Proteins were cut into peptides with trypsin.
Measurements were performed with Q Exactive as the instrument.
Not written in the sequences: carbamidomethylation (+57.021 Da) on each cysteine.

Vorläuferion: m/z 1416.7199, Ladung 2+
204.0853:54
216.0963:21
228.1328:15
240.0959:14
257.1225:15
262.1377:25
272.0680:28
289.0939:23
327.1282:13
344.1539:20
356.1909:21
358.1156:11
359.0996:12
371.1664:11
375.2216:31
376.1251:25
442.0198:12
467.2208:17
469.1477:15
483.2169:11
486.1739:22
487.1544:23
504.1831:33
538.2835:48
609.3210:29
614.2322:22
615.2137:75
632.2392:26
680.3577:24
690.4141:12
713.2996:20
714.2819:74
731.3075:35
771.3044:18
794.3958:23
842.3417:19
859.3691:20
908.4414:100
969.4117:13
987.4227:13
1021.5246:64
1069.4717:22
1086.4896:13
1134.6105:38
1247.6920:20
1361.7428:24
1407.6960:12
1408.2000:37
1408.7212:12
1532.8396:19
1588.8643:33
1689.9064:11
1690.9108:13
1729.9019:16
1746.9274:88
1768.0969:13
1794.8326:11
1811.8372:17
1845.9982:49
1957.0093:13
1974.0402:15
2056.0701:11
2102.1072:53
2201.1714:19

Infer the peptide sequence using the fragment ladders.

The precursor, m/z 1416.7199 with charge state 2+, has neutral mass 2831.425 Da.

Reading from the C-terminal end, the y series starts at water plus a proton (19.018):
y2 262.1377: +243.1199 = maybe D + K, or G + W, or R + S; order not shown
y3 375.2216: +113.0839 = L/I
y4 538.2835: +163.0619 = Y
y5 609.3210: +71.0375 = A
y6 680.3577: +71.0367 = A
y7 794.3958: +114.0381 = N
y8 908.4414: +114.0456 = N
y9 1021.5246: +113.0832 = L/I
y10 1134.6105: +113.0859 = L/I
y11 1247.6920: +113.0815 = L/I
y12 1361.7428: +114.0508 = N
y ion 1588.8643: +227.1215 = maybe A + R, or L/I + N, or Q + V; order not shown
y ion 1689.9064: +101.0421 = T
y ion 1746.9274: +57.0210 = G
y ion 1845.9982: +99.0708 = V
y ion 1974.0402: +128.0420 = Q
y ion 2102.1072: +128.0670 = maybe Q, or A + G; order not shown
y ion 2201.1714: +99.0642 = V
Interval from the last y ion to the full peptide (MH+): 631.26 = a gap that this step does not resolve

Series: b; read from: N-terminus; start: a proton (1.007):
b2 289.0939: +288.0866 = maybe C(+57.02) + Q; order not shown
b3 376.1251: +87.0312 = S
b4 504.1831: +128.0580 = Q
b5 632.2392: +128.0561 = Q
b6 731.3075: +99.0683 = V
b ion 859.3691: +128.0616 = maybe Q, or A + G; order not shown
b ion 987.4227: +128.0536 = Q
b ion 1086.4896: +99.0669 = V

Partial sequence: [288.0866 Da]SQQV[128.0616 Da]QVGT[227.1215 Da]NLLLNNAAYL[243.1199 Da]. Each L may be isoleucine.

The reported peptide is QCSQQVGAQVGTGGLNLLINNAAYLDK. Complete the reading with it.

288.0866: QC(cam), 288.089 by calculation
128.0616: GA, 128.059 by calculation
227.1215: GGL, 227.127 by calculation
243.1199: DK, 243.122 by calculation
Total: 2831.424 Da calculated, 2831.425 Da from the precursor.

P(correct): 99%
Fragment ions: y2 262.1377, y3 375.2216, y4 538.2835, y5 609.3210, y6 680.3577, y7 794.3958, y8 908.4414, y9 1021.5246, y10 1134.6105, y11 1247.6920, y12 1361.7428, y15 1588.8643, y16 1689.9064, y17 1746.9274, y18 1845.9982, y19 1974.0402, y21 2102.1072, y22 2201.1714, b2 289.0939, b3 376.1251, b4 504.1831, b5 632.2392, b6 731.3075, b8 859.3691, b9 987.4227, b10 1086.4896, y17-NH3 1729.9019, y19-NH3 1957.0093, b2-NH3 272.0680, b3-H2O 358.1156, b3-NH3 359.0996, b4-H2O 486.1739, b4-NH3 487.1544, b5-H2O 614.2322, b5-NH3 615.2137, b6-H2O 713.2996, b6-NH3 714.2819, b7-NH3 771.3044, b8-NH3 842.3417, b9-H2O 969.4117, b10-NH3 1069.4717, parent-H2O 2+ 1407.6960, parent-NH3 2+ 1408.2000, SQ internal 216.0963, QV internal 228.1328, QQ internal 257.1225, SQQ internal 344.1539, QQV internal 356.1909, NNAA internal 371.1664, y16 isotope 1690.9108